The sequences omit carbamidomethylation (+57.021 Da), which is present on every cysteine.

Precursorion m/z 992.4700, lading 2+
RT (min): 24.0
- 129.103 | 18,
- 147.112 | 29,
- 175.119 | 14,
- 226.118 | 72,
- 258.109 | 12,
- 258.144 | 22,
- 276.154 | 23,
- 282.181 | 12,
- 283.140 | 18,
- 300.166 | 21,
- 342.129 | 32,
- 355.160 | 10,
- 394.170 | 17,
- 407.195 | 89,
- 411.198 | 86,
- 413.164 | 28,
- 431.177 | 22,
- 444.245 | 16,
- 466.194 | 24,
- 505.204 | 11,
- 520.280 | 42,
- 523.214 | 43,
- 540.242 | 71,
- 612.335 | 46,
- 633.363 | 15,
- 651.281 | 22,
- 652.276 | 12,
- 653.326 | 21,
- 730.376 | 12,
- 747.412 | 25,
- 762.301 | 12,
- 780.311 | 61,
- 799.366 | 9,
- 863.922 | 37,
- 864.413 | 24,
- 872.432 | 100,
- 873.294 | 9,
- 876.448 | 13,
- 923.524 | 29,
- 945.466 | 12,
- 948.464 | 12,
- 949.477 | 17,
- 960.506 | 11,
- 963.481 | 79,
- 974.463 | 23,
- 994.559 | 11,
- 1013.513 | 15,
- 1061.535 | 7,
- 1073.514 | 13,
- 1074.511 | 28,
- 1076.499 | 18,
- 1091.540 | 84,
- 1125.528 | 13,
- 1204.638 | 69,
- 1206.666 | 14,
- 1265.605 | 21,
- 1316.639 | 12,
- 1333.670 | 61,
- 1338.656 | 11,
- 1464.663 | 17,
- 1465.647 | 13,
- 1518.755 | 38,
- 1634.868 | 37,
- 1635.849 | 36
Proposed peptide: [-17.0265]-QEPQGQEIQSENLIMEK - 99%
Mods: cyclisation to pyroglutamate on the N-terminus
Formula: C83H134N22O32S
Calculated monoisotopic mass: 1982.9255 Da
Precursor error: -0.0 ppm
Matched intensity: 70%
Bonds covered: 14 of 16
Species: Homo sapiens
Observed mass: 1982.925 Da
Residues the ladder does not order: Q1-E2, P3-Q4
Matched peaks:
| m/z | ion |
|---|---|
| 129.103 | y1-H2O |
| 147.112 | y1 |
| 226.118 | internal PQ |
| 258.109 | internal QE |
| 258.144 | y2-H2O |
| 276.154 | y2 |
| 283.140 | internal PQG |
| 355.160 | internal EPQ |
| 407.195 | y3 |
| 411.198 | internal PQGQ |
| 466.194 | b4 |
| 505.204 | b5-H2O |
| 520.280 | y4 |
| 523.214 | b5 |
| 540.242 | internal PQGQE |
| 633.363 | y5 |
| 651.281 | b6 |
| 653.326 | internal PQGQEI |
| 730.376 | y6-NH3 |
| 747.412 | y6 |
| 762.301 | b7-H2O |
| 780.311 | b7 |
| 863.922 | y15-NH3(2+) |
| 872.432 | y15(2+) |
| 876.448 | y7 |
| 945.466 | y8-H2O |
| 963.481 | y8 |
| 1073.514 | y9-H2O |
| 1074.511 | y9-NH3 |
| 1091.540 | y9 |
| 1204.638 | y10 |
| 1316.639 | y11-NH3 |
| 1333.670 | y11 |
| 1464.663 | b13 |
| 1518.755 | y13 |

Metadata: Species: Homo sapiens. Enzymatic digestion was performed using trypsin. Which fragmentation method? HCD.